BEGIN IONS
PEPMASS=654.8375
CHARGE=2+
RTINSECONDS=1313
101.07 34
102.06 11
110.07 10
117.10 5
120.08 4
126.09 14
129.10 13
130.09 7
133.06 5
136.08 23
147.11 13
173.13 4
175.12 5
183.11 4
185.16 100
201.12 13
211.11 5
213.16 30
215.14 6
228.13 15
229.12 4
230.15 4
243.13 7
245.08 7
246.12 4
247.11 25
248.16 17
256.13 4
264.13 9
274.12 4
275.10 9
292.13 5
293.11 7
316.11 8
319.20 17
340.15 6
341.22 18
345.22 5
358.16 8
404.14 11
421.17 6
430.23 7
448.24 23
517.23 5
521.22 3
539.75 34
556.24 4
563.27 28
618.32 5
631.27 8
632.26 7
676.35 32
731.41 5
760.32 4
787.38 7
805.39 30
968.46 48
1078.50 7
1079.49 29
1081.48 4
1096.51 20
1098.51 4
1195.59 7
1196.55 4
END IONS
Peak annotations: 147.11 y1 | 248.16 y2 | 319.20 y3 | 448.24 y4 | 563.27 y5 | 676.35 y6 | 805.39 y7 | 968.46 y8 | 1096.51 y9 | 1195.59 y10 | 213.16 b2 | 341.22 b3 | 129.10 y1-H2O | 130.09 y1-NH3 | 230.15 y2-H2O | 430.23 y4-H2O | 787.38 y7-H2O | 1078.50 y9-H2O | 1079.49 y9-NH3 | 539.75 y9-H2O^2 | 185.16 a2 | 201.12 internal-LD-CO | 215.14 internal-EL-CO | 228.13 internal-VQ | 229.12 internal-LD | 243.13 internal-EL | 245.08 internal-DE | 264.13 internal-QY-CO | 275.10 internal-YE-H2O | 292.13 internal-QY | 293.11 internal-YE | 316.11 internal-DEA | 340.15 internal-ELD-H2O | 358.16 internal-ELD | 421.17 internal-QYE | 521.22 internal-YELD | 101.07 immonium Q | 102.06 immonium E | 136.08 immonium Y
Call: IVQYELDEATK
Certainty: near certain
PTMs: none | Elemental formula: C58H93N13O21 | Monoisotopic mass: 1307.6609 Da | Mass error: -0.3 ppm | Share of listed intensity explained: 81% | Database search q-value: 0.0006 | Species: Drosophila melanogaster | Specificity: one end was not made by the enzyme | Order not fixed by the main ion series: none

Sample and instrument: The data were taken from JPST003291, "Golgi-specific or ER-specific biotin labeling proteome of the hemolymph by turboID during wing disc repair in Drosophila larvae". Source organism: Drosophila melanogaster. Sample details: material: larval hemolymph; genotype: fat body Mgat2-V5-TurboID (Golgi-targeted); treatment: wing disc ablation. Protease: trypsin. The fragmentation method was HCD, and the measurements were made on Q Exactive.